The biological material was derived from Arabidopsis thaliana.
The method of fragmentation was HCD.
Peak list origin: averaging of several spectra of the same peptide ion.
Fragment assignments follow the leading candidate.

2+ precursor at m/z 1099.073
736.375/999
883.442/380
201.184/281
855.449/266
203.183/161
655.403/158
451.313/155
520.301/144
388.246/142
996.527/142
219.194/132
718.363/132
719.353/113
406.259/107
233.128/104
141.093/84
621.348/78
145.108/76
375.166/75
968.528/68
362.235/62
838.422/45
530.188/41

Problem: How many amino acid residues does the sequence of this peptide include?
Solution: 14 residues long.

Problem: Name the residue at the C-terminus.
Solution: K = lysine.

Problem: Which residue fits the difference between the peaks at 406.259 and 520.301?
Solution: The residue matching the gap of 114.042 is asparagine (N), residue mass 114.043.

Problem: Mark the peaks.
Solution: [(451.313, "y1"), (655.403, "y3"), (406.259, "b1"), (520.301, "b2"), (621.348, "b3"), (736.375, "b4"), (883.442, "b5"), (996.527, "b6"), (718.363, "b4-H2O"), (719.353, "b4-NH3"), (855.449, "a5"), (968.528, "a6"), (375.166, "int(PYN)")]

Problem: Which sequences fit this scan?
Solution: [+304.2054]-TNTDFLPYNGDGFK[+304.2054], probability 99%